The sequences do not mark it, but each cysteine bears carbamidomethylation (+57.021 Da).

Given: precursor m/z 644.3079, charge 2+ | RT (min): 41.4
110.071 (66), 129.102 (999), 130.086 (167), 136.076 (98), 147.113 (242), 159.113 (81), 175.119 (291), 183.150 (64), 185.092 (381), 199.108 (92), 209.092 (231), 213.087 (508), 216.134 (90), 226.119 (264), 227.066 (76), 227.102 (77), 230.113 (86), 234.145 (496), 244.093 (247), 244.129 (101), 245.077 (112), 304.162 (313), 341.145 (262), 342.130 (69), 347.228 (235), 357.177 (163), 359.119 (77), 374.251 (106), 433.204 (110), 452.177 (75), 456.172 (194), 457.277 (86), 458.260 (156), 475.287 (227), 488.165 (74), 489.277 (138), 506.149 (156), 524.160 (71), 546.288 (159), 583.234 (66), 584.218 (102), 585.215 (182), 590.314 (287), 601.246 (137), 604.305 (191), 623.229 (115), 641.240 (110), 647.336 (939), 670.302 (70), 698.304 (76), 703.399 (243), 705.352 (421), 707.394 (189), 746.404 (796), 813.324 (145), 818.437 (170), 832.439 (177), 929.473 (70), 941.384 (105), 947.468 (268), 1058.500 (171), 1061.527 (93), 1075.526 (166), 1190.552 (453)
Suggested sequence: PDQDELDQLSK [firm, 99%]
Chemical formula: C53H86N14O23 | Share of listed intensity explained: 54% | Protein: Carboxypeptidase A1 (CPA1, P15085) | Measured neutral mass: 1286.601 Da
Matched peaks: y1-H2O = 129.102, y1-NH3 = 130.086, y1 = 147.113, a2 = 185.092, b2 = 213.087, y2-H2O = 216.134, DE-H2O internal = 227.066, y2 = 234.145, DQ internal = 244.093, DE internal = 245.077, b3 = 341.145, y3 = 347.228, LDQ internal = 357.177, DQD internal = 359.119, b4 = 456.172, y4-H2O = 457.277, y4-NH3 = 458.260, y4 = 475.287, DQDE internal = 488.165, b5 = 585.215, y5 = 590.314, a6 = 670.302, b6 = 698.304, y6 = 703.399, b7 = 813.324, y7 = 832.439, b8 = 941.384, y8 = 947.468, y9-NH3 = 1058.500, y9 = 1075.526, y10 = 1190.552

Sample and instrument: Organism: Homo sapiens. Experimental condition: clinical group: histologically normal; time: adult; material: pancreas; extract: basic reversed-phase peptide fractionation; method: basic reversed-phase fractionation, LTQ Orbitrap Elite; fraction: 14. Fragmentation | HCD.